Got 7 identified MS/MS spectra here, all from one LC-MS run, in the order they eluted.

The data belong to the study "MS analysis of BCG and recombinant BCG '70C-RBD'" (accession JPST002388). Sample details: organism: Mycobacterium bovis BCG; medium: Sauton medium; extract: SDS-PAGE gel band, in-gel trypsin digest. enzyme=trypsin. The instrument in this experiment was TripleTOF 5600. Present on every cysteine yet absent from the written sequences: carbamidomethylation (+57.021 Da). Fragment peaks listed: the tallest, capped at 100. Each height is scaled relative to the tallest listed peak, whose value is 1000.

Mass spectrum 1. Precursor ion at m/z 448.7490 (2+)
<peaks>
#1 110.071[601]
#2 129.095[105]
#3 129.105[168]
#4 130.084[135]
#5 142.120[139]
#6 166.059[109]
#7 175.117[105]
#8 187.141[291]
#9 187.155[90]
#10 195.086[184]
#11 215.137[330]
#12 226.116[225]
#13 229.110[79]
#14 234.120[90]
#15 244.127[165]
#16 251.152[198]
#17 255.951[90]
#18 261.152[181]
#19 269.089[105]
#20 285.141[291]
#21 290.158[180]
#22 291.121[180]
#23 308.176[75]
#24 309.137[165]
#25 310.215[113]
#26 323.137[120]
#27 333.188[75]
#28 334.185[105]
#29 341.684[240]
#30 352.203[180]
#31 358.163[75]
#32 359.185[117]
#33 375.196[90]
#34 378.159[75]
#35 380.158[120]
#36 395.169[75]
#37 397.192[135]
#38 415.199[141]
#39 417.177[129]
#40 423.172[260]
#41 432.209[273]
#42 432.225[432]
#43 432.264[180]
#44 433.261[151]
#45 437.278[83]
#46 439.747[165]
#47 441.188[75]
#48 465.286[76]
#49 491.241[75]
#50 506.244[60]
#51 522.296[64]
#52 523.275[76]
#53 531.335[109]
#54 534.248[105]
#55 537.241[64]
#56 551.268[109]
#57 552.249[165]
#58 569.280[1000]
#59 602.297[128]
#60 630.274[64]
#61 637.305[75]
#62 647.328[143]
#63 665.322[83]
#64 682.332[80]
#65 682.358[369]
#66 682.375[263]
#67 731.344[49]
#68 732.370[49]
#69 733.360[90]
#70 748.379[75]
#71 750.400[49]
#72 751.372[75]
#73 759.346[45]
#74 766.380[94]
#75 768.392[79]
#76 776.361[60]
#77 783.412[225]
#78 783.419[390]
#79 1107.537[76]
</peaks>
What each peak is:
  261.152 y2
  375.196 y3
  432.225 y4
  569.280 y5
  285.141 y5^2
  682.358 y6
  341.684 y6^2
  783.412 y7
  215.137 b2
  465.286 b4
  522.296 b5
  750.400 b7
  130.084 y1-NH3
  244.127 y2-NH3
  358.163 y3-NH3
  415.199 y4-NH3
  552.249 y5-NH3
  665.322 y6-NH3
  766.380 y7-NH3
  310.215 b3-H2O
  732.370 b7-H2O
  733.360 b7-NH3
  187.141 a2
  439.747 precursor-H2O^2
  195.086 HG internal
  423.172 HGNN internal
  110.071 immonium H
Ranked matches:
1) ITLHGNNK (prob. 99%)
Elemental formula: C38H65N13O12
Monoisotopic mass: 895.4876 Da
Intensity explained: 49%
Bond coverage: 7 of 7

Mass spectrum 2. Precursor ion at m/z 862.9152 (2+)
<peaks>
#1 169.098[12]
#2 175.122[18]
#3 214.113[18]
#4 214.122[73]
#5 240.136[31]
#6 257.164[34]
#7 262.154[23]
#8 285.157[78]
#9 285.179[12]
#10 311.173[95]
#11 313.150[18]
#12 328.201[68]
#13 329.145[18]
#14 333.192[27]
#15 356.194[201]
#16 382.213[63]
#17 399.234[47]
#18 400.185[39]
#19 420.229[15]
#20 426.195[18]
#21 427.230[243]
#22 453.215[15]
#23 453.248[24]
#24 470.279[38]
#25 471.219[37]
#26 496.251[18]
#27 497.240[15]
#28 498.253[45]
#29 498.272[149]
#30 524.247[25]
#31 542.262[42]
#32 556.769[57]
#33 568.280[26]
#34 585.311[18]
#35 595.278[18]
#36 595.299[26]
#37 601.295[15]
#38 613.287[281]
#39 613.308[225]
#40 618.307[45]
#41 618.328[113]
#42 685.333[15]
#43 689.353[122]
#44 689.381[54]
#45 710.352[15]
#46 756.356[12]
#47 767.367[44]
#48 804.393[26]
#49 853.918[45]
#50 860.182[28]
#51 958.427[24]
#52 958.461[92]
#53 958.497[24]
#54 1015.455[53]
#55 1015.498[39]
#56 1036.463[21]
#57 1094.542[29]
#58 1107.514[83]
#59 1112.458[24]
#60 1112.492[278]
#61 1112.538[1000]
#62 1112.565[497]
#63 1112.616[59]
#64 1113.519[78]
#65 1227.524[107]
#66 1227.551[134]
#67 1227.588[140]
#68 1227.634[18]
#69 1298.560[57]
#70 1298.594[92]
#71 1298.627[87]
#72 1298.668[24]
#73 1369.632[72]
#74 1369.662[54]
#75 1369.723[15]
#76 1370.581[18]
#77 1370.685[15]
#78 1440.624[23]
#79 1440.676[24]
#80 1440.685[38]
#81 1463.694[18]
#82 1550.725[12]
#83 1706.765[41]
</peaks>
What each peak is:
  175.122 y1
  262.154 y2
  333.192 y3
  618.328 y6
  689.353 y7
  804.393 y8
  958.461 y10
  1015.498 y11
  1112.538 y12
  556.769 y12^2
  1227.551 y13
  1298.594 y14
  1369.632 y15
  685.333 y15^2
  1440.676 y16
  756.356 y17^2
  214.122 b3
  285.157 b4
  356.194 b5
  427.230 b6
  498.272 b7
  613.287 b8
  710.352 b9
  767.367 b10
  1036.463 b13
  1107.514 b14
  1463.694 b18
  1550.725 b19
  601.295 y6-NH3
  471.219 y10-NH3^2
  1094.542 y12-H2O
  595.278 b8-H2O
  257.164 a4
  328.201 a5
  399.234 a6
  853.918 precursor-H2O^2
  169.098 AP internal
  329.145 AAAD internal
Ranked matches:
1) AAAAAAADPGPGDAPTSASR (prob. 99%)
Elemental formula: C70H113N23O28
Monoisotopic mass: 1723.8125 Da
Intensity explained: 56%
Bond coverage: 14 of 19

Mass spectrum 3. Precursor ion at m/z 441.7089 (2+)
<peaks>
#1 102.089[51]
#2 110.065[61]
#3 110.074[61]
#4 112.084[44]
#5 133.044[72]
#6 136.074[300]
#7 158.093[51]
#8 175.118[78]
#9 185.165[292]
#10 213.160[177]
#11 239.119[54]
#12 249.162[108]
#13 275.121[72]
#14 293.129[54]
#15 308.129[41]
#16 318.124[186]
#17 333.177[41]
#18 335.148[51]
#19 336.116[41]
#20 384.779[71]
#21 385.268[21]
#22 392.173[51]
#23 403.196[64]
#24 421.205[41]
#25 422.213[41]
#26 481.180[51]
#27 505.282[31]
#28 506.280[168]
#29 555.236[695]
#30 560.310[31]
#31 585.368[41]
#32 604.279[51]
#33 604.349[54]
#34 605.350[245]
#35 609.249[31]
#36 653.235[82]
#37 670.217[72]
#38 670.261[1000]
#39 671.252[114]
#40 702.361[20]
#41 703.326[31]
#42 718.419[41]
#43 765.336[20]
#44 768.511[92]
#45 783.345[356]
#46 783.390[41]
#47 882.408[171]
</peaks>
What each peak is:
  175.118 y1
  335.148 y2
  555.236 y4
  670.261 y5
  783.345 y6
  392.173 y6^2
  213.160 b2
  158.093 y1-NH3
  318.124 y2-NH3
  481.180 y3-NH3
  653.235 y5-NH3
  765.336 y6-H2O
  185.165 a2
  882.408 precursor
  336.116 DGY internal
  133.044 immonium C(cam)
  136.074 immonium Y
Ranked matches:
1) VLDGYCR (prob. 99%)
Elemental formula: C37H59N11O12S
Monoisotopic mass: 881.4065 Da
Intensity explained: 66%
Bond coverage: 5 of 6

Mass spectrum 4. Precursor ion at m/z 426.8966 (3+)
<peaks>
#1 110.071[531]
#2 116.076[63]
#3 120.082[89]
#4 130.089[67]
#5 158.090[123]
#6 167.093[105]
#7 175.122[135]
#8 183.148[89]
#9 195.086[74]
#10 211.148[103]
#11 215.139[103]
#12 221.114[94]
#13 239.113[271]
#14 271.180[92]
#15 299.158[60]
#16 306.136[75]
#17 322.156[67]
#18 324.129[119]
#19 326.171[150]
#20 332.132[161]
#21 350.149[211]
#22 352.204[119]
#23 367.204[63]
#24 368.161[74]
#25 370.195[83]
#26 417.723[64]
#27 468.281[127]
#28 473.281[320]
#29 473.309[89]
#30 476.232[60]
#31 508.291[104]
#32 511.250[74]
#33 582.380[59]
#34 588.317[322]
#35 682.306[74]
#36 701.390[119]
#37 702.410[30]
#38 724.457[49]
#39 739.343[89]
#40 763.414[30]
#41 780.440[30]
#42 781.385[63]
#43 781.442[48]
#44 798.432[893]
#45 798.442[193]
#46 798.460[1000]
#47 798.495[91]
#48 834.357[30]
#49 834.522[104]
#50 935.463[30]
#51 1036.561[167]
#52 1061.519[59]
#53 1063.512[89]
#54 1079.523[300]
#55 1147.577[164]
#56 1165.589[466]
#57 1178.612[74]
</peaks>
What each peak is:
  473.281 y4
  701.390 y6
  798.442 y7
  1165.589 y10
  158.090 y1-NH3
  780.440 y7-H2O
  1147.577 y10-H2O
  326.171 b3-H2O
  215.139 a2
  511.250 PIDGQ internal
  110.071 immonium H
Ranked matches:
1) IETHPIDGQLR (prob. 99%)
Elemental formula: C55H91N17O18
Monoisotopic mass: 1277.6728 Da
Intensity explained: 27%
Bond coverage: 4 of 10

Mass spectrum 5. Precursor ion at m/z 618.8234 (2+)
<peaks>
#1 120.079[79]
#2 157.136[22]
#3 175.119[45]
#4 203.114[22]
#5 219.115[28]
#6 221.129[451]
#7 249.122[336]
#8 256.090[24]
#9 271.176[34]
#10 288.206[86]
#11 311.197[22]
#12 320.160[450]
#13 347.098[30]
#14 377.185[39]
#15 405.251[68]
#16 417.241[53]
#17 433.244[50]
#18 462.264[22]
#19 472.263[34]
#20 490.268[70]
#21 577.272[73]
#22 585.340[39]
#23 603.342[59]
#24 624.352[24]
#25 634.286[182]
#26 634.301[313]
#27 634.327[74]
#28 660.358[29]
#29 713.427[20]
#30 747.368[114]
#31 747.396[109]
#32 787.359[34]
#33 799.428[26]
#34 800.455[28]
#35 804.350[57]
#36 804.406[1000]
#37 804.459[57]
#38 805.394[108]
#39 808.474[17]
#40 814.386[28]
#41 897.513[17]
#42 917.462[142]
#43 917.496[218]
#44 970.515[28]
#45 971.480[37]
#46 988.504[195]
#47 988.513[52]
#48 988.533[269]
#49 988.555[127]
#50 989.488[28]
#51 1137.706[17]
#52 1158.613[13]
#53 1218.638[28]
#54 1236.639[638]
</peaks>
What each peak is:
  175.119 y1
  288.206 y2
  417.241 y3
  577.272 y4
  634.301 y5
  747.368 y6
  804.406 y7
  917.496 y8
  988.533 y9
  249.122 b2
  320.160 b3
  433.244 b4
  490.268 b5
  603.342 b6
  271.176 y2-NH3
  970.515 y9-H2O
  971.480 y9-NH3
  472.263 b5-H2O
  585.340 b6-H2O
  221.129 a2
  405.251 a4
  1236.639 precursor
  219.115 FA internal
  120.079 immonium F
Ranked matches:
1) TFAIGLGCELR (prob. 99%)
Elemental formula: C54H89N15O16S
Monoisotopic mass: 1235.6332 Da
Intensity explained: 74%
Bond coverage: 9 of 10

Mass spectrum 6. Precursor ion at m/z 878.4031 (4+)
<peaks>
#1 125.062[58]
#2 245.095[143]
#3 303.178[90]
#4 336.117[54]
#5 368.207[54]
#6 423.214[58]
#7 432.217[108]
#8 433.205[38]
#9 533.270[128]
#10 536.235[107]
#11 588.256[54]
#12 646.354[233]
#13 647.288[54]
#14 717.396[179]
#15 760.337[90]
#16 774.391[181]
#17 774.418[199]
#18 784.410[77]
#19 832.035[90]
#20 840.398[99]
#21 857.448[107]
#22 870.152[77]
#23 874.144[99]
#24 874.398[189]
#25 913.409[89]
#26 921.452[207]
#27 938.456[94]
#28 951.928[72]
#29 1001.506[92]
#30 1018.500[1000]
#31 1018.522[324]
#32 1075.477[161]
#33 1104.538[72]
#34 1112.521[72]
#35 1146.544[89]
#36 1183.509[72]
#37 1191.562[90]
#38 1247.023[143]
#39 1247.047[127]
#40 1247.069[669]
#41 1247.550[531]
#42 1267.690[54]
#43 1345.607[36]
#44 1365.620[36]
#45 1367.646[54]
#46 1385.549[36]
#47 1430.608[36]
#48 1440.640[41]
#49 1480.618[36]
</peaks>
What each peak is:
  303.178 y2
  432.217 y3
  533.270 y4
  646.354 y5
  717.396 y6
  774.418 y7
  921.452 y8
  1018.500 y9
  1146.544 y10
  336.117 b3
  536.235 b5
  1365.620 b12
  1480.618 b13
  951.928 b17^2
  1247.047 b22^2
  857.448 y8-CH4SO
  1345.607 y12-NH3
  1247.069 y22-H2O^2
  1247.550 y22-NH3^2
  760.337 b14-H2O^2
  874.144 precursor-NH3^4
  245.095 PM[Oxidation] internal
  874.398 precursor-NH3^4+i
Ranked matches:
1) YGDVTVLDHMAYDGLHDVFTDQPM[Oxidation]GALTEQR (prob. 90%)
Elemental formula: C152H228N40O52S2
Monoisotopic mass: 3509.5868 Da
Intensity explained: 67%
Bond coverage: 14 of 30

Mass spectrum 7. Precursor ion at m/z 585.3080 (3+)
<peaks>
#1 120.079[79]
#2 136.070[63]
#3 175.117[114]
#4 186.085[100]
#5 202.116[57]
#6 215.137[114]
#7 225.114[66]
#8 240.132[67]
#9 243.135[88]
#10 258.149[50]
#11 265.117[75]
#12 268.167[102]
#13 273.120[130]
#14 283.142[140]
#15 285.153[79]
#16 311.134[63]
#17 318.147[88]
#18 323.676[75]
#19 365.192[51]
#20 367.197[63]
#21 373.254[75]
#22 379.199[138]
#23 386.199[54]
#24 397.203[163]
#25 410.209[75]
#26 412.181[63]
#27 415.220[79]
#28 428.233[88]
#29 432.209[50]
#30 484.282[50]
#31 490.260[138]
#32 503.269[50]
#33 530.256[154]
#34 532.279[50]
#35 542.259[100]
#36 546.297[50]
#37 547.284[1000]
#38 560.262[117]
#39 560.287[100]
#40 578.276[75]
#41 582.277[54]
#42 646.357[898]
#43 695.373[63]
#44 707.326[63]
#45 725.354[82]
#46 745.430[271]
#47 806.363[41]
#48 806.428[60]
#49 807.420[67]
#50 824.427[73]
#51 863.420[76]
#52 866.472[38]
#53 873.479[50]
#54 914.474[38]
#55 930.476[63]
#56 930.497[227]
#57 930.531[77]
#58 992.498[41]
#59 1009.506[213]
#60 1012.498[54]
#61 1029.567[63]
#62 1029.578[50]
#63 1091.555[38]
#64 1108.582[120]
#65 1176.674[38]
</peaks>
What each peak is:
  175.117 y1
  202.116 y3^2
  490.260 y4
  547.284 y5
  646.357 y6
  323.676 y6^2
  745.430 y7
  873.479 y8
  930.497 y9
  1029.567 y10
  243.135 b2
  415.220 b4
  578.276 b5
  725.354 b6
  824.427 b7
  1009.506 b9
  1108.582 b10
  273.120 y2-NH3
  386.199 y3-NH3
  530.256 y5-NH3
  428.233 y8-H2O^2
  397.203 b4-H2O
  560.262 b5-H2O
  863.420 b8-H2O
  1091.555 b10-NH3
  215.137 a2
  265.117 TY internal
  410.209 YFV internal
  120.079 immonium F
Ranked matches:
1) ELATYFVGQVVGSLDR (prob. 99%)
Elemental formula: C79H124N20O25
Monoisotopic mass: 1752.9046 Da
Intensity explained: 67%
Bond coverage: 12 of 15